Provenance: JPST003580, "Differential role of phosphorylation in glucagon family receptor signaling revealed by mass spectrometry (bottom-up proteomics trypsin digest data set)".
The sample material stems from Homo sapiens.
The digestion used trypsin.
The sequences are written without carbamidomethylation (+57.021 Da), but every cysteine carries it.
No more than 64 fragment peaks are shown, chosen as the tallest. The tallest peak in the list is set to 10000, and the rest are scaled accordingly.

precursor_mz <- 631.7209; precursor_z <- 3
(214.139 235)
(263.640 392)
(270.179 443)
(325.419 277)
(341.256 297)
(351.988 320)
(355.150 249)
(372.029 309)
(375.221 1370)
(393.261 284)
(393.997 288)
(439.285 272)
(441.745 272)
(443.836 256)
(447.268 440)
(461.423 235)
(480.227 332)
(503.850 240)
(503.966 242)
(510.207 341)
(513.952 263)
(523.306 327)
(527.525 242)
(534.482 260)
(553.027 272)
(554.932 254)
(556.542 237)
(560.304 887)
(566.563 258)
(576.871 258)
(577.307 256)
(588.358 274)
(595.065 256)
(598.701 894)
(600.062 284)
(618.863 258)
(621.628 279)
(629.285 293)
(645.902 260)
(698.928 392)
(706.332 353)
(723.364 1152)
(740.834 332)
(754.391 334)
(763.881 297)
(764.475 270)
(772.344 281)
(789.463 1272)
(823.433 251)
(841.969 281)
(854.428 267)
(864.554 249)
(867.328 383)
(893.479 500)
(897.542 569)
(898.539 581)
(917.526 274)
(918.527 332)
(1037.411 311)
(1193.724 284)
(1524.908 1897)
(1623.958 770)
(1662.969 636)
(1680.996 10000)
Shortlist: {"VLGVQRPLLQSTIIVEK": "99%"}
Modifications: none
Formula: C86H153N23O24
Precursor error: -2.6 ppm
Matched intensity: 52%
Cleavages seen: 8 of 16
Organism: Homo sapiens
Matched peaks: 1680.996 [y15] | 1524.908 [y13] | 375.221 [y3] | 789.463 [y7] | 598.701 [y16+++] | 1623.958 [y14] | 1662.969 [y15-H2O] | 897.542 [y16++] | 270.179 [b3] | 698.928 [y12++] | 917.526 [y8]